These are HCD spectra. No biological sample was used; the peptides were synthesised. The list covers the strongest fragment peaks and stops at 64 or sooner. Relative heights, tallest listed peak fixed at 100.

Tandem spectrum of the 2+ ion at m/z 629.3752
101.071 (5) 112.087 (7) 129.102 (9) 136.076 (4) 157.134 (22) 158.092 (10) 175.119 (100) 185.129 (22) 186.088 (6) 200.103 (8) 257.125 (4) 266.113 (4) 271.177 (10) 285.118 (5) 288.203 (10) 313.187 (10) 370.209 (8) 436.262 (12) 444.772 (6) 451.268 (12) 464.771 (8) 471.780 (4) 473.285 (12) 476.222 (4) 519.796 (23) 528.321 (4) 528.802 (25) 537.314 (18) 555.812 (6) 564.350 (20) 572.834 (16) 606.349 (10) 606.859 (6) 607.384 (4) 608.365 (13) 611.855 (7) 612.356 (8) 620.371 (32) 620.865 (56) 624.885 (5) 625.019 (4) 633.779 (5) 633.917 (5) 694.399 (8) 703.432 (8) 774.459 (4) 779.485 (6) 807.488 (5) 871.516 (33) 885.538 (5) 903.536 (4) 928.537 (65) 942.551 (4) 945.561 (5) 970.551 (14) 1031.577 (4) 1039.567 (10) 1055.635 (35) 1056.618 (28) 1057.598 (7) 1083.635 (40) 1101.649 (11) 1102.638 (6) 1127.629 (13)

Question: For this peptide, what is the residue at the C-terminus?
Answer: That is arginine (R).

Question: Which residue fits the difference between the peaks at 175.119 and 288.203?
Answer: They sit 113.084 apart, and that matches leucine or isoleucine (L/I) (residue mass 113.084).

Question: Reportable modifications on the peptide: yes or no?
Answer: No, none.

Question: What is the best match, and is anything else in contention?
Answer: LAQGPARIYLR (confidence 99%)

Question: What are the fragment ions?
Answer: y1 = 175.119, y8-NH3 = 928.537, precursor-NH3^2+ = 620.865, b10 = 1083.635, a10 = 1055.635, y7-NH3 = 871.516, precursor-H2O^2+ = 620.371, y9-NH3^2+ = 528.802, a2 = 157.134, b2 = 185.129, y4 = 564.350, y9^2+ = 537.314, y10^2+ = 572.834, b9 = 970.551, y10-NH3 = 1127.629, y8^2+ = 473.285, y7-NH3^2+ = 436.262, y3 = 451.268, y2-NH3 = 271.177, y2 = 288.203, b3 = 313.187, y1-NH3 = 158.092, y8-NH3^2+ = 464.771, y5-NH3 = 703.432, internal-AQ = 200.103, b7 = 694.399, b4 = 370.209, imm(R-NH3) = 112.087, y7^2+ = 444.772, internal-QG = 186.088, a8 = 779.485, b8 = 807.488, y8 = 945.561, imm(Q) = 101.071, imm(Y) = 136.076, a9 = 942.551, y6-NH3 = 774.459, internal-AQG = 257.125

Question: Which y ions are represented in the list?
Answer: y1, y2, y3, y4, y7, y8, y9 and y10.

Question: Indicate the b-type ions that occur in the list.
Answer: b2, b3, b4, b7, b8, b9 and b10.

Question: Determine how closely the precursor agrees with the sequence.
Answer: By calculation the m/z is 629.3749, which means an error of +0.4 ppm.